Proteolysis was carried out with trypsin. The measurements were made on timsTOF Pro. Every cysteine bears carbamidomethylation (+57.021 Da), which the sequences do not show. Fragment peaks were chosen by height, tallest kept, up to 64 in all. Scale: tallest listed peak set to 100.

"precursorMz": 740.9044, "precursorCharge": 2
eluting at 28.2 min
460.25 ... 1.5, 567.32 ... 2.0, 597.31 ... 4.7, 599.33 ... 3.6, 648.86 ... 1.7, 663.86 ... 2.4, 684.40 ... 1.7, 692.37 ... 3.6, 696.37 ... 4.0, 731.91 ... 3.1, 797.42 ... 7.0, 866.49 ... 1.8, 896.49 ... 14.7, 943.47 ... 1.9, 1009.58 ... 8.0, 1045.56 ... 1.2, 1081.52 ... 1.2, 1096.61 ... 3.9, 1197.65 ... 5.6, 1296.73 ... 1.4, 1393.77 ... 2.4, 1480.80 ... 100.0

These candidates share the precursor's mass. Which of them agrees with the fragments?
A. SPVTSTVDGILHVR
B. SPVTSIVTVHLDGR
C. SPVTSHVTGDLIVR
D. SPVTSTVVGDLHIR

B, which is SPVTSIVTVHLDGR.

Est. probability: 0.99
Annotation:
460.25: y4
597.31: y5
696.37: y6
797.42: y7
896.49: y8
1009.58: y9
1096.61: y10
1197.65: y11
599.33: y11²⁺
1296.73: y12
648.86: y12²⁺
1393.77: y13
684.40: b7
866.49: b9-H2O
731.91: parent-H2O²⁺
1480.80: parent